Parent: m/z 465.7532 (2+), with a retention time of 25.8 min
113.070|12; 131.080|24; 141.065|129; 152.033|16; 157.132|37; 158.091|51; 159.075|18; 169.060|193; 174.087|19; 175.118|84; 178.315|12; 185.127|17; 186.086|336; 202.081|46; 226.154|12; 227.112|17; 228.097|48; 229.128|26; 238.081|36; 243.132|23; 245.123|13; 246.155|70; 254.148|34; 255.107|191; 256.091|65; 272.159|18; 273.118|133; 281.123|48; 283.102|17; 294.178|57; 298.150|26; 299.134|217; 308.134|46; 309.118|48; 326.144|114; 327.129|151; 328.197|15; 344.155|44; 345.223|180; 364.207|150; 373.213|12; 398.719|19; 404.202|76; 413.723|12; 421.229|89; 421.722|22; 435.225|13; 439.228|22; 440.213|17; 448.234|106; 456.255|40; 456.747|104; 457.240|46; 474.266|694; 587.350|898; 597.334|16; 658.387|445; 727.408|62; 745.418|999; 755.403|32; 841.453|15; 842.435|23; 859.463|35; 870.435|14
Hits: {"ANSAIEVAR": "99%"}
Formula: C38H67N13O14; Theoretical neutral mass: 929.4930 Da; Error: -1.3 ppm; Explained intensity: 87%; Stretches of unproven order: none
Fragment annotation: y7 (745.418), y5 (587.350), y4 (474.266), y6 (658.387), b2 (186.086), b2-NH3 (169.060), b3-H2O (255.107), y3 (345.223), b4-NH3 (327.129), y7-H2O^2 (364.207), b3 (273.118), SA-H2O internal (141.065), b4-H2O (326.144), prec-H2O^2 (456.747), y8-H2O^2 (421.229), y1 (175.118), y2 (246.155), b3-NH3 (256.091), y7-H2O (727.408), y5^2 (294.178), a2 (158.091), NS internal (202.081), b5 (457.240), b4 (344.155), y4-H2O (456.255), AI-CO internal (157.132), y8 (859.463), SAI-H2O internal (254.148), y2-NH3 (229.128), SA-CO internal (131.080), IE internal (243.132), y8-NH3 (842.435), b5-H2O (439.228), y8-NH3^2 (421.722), NS-CO internal (174.087), SA internal (159.075), SAI internal (272.159), b5-NH3 (440.213), AI internal (185.127), y8-H2O (841.453), y3-NH3 (328.197), a3 (245.123), y7^2 (373.213)

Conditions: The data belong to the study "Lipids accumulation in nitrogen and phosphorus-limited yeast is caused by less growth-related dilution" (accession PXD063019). The study covers Yarrowia lipolytica and Rhodotorula toruloides. The protease used was trypsin. The experiment used HCD for fragmentation.